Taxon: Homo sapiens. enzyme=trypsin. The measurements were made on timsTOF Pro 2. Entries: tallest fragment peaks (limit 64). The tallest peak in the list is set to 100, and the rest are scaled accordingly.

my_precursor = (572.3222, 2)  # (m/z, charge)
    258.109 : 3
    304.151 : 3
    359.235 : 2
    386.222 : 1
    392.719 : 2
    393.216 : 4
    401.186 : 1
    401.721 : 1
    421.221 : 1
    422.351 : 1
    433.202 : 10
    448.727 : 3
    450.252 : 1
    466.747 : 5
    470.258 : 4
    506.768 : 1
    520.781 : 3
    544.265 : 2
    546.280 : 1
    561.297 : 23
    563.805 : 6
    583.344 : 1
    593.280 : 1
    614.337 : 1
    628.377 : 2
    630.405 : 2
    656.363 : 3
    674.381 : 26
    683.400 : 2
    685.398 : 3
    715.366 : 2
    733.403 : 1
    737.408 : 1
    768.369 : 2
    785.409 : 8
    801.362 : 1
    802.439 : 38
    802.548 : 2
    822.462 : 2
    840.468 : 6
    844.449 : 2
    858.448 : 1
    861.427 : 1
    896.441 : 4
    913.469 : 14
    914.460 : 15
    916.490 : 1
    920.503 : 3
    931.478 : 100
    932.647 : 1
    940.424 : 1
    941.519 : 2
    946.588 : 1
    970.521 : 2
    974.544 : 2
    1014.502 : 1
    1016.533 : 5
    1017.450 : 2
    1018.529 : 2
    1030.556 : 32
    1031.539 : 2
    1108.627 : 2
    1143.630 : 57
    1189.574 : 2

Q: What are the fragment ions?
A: 433.202 y3 +EER, 561.297 y4 +K, 674.381 y5 +L, 802.439 y6 +Q, 401.721 y6(2+), 931.478 y7 +E, 1030.556 y8 +V, 470.258 b4, 583.344 b5 +L, 840.468 b7 +KE, 544.265 y4-NH3, 656.363 y5-H2O, 785.409 y6-NH3, 392.719 y6-H2O(2+), 393.216 y6-NH3(2+), 913.469 y7-H2O, 914.460 y7-NH3, 506.768 y8-H2O(2+), 822.462 b7-H2O, 563.805 parent-NH3(2+), 1143.630 parent, 258.109 int. EQ

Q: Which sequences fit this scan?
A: LVEQLKEER - 99%

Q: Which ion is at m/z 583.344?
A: Ion: b5. m/z: 583.344. Corresponds to the first 5 residues (LVEQL), charge 1+.

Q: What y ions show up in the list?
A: y3, y4, y5, y6, y7 and y8.